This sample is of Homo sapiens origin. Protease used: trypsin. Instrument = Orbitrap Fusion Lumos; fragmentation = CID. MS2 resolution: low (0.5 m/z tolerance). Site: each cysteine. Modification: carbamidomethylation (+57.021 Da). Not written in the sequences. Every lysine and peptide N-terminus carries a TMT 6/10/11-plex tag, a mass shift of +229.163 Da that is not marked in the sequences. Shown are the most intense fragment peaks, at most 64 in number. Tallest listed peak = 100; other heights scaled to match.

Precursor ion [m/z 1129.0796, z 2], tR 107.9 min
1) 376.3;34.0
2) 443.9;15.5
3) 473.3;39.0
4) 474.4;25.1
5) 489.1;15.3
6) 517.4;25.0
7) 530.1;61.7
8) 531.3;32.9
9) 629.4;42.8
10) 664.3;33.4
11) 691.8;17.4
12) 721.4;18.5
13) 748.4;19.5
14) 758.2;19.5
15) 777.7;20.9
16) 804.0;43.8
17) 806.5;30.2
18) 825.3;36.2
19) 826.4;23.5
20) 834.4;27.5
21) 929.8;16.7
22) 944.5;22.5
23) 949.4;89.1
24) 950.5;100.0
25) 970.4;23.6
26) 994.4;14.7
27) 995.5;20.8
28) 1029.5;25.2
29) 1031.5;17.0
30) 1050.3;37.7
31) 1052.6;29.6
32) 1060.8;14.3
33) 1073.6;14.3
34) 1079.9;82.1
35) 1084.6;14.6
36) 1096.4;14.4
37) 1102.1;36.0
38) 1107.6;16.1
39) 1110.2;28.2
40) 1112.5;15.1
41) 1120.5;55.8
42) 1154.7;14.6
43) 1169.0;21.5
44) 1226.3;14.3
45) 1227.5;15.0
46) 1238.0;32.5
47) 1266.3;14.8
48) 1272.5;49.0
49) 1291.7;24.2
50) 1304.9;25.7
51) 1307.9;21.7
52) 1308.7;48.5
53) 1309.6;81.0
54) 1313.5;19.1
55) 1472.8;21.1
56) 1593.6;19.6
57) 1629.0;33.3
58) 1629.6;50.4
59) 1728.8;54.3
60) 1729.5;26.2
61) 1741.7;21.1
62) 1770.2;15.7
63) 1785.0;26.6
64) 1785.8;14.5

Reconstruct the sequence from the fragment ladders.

Precursor at m/z 1129.0796 and 2+, hence neutral mass 2256.145 Da.

y-ion series, C-terminus onward, starting at 19.018 (water plus a proton):
y1 376.3: +357.3 = K(+229.16)
y2 473.3: +97.0 = P
y3 530.1: +56.8 = G
y4 629.4: +99.3 = V
y6 944.5: +315.1 = a gap that fits E + W (order open)
y7 1031.5: +87.0 = S
y9 1308.7: +277.2 = a gap that fits N + Y (order open)
What remains between the final y ion and the whole peptide (MH+)? 948.5 = residues left unassigned

The b ladder begins at 1.007 (a proton) and is read from the N-terminus:
b 517.4: +516.4 = a gap that fits M + R, or T + W, after taking off the terminal +229.16 (order open)
b 664.3: +146.9 = F
b 721.4: +57.1 = G
b 834.4: +113.0 = L/I
b 949.4: +115.0 = D
b 1112.5: +163.1 = Y
b 1313.5: +201.0 = a gap that fits N + S (order open)
b 1785.0: +471.5 = a gap that fits K(+229.16) + N (order open)
Gap between the last b ion and the whole peptide (MH+, less water): 454.1 = a gap that fits K(+229.16) + P (order open)

b 1112.5 plus y 1031.5 differs from the neutral mass plus two protons by 114.2 = N

Putting the steps together: [gap 516.4]FGLDYNS[gap 315.1]VGPK. This is not a full sequence. L = Leu or Ile.

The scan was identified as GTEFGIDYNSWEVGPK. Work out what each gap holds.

Gap 516.4 -> [TMT6plex]-GTE (516.275)
Gap 315.1 -> WE (315.122)
Peptide mass: 2256.147 Da (calculated).

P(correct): 99%
Peak annotations: 376.3 -> y1; 473.3 -> y2; 530.1 -> y3; 629.4 -> y4; 944.5 -> y6; 1031.5 -> y7; 1308.7 -> y9; 517.4 -> b3; 664.3 -> b4; 721.4 -> b5; 834.4 -> b6; 949.4 -> b7; 1112.5 -> b8; 1313.5 -> b10; 1785.0 -> b14; 1291.7 -> y9-NH3; 489.1 -> a3; 806.5 -> a6; 1120.5 -> parent-H2O 2+; 1785.8 -> b14 isotope